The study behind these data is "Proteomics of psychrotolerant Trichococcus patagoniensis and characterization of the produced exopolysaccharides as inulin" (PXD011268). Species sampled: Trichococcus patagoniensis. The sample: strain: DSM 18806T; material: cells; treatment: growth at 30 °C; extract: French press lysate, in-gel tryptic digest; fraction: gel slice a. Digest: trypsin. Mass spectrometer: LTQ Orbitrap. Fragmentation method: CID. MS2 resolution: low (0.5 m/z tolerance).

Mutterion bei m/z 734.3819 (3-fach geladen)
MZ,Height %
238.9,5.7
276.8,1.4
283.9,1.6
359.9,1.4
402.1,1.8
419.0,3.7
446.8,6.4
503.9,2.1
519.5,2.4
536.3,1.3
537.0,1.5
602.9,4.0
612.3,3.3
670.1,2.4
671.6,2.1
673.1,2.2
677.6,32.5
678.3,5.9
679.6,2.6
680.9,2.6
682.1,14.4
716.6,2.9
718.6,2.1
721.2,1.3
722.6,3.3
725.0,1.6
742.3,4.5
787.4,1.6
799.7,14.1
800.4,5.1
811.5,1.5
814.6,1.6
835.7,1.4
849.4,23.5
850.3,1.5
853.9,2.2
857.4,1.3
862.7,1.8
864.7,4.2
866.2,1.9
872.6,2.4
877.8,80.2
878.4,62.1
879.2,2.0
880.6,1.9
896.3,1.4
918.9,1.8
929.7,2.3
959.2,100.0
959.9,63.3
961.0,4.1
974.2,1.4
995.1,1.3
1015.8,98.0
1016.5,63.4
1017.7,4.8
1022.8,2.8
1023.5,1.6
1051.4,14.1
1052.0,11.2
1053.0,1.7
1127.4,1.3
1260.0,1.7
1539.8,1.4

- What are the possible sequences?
  - VALYGVDFLMQDKLNEFAK (99%)

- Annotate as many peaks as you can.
  419.0 = a4, 446.8 = b4, 503.9 = b5, 612.3 = y10 2+, 677.6 = y17 3+, 742.3 = y12 2+, 799.7 = y13 2+, 849.4 = y14 2+ or y7, 877.8 = y15 2+, 959.2 = y16 2+, 1015.8 = y17 2+, 1051.4 = y18 2+

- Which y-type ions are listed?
  y10, y12, y13, y15, y16, y17 and y18.

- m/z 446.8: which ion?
  The ion at m/z 446.8 is b4, corresponding to the first 4 residues (VALY), charge 1+.

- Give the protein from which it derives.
  Formate acetyltransferase (C8U37_10827, A0A2T5IKY9), residues 177 to 195.